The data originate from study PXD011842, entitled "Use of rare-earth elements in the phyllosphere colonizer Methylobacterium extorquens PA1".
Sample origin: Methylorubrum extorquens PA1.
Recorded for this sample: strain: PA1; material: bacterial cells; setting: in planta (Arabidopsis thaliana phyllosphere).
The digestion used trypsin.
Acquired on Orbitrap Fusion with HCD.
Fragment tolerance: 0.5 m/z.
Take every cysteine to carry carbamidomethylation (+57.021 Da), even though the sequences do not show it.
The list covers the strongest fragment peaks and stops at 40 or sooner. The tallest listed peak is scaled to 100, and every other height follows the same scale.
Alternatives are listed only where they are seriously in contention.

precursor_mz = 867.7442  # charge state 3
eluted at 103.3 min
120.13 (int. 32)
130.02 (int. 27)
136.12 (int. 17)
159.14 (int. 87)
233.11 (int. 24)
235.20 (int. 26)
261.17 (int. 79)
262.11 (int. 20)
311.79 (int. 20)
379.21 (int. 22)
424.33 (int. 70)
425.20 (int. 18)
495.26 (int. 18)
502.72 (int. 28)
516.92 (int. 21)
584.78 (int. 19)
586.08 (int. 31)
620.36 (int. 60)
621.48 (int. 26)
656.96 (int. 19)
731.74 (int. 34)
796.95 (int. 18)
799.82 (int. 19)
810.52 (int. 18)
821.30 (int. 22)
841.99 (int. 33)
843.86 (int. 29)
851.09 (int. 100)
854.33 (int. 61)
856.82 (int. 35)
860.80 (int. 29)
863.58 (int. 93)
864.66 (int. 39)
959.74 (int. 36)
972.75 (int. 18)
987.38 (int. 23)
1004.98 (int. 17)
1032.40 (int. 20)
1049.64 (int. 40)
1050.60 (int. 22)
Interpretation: LFYVPSNEWGMDLWNEPVNYK (0.45); alternatively LFYVPSNEWGMDIWNEPVNYK (0.45)
Leucine and isoleucine cannot be told apart here.
Measured neutral mass: 2600.211 Da
Annotated peaks, taking the likeliest candidate:
mz,ion
120.13,immonium F
136.12,immonium Y
159.14,immonium W
233.11,a2
261.17,b2
424.33,y3 or b3
495.26,a4
620.36,y5 or b5
821.30,b7
863.58,y7
864.66,y7+i
1049.64,y8
1050.60,y8+i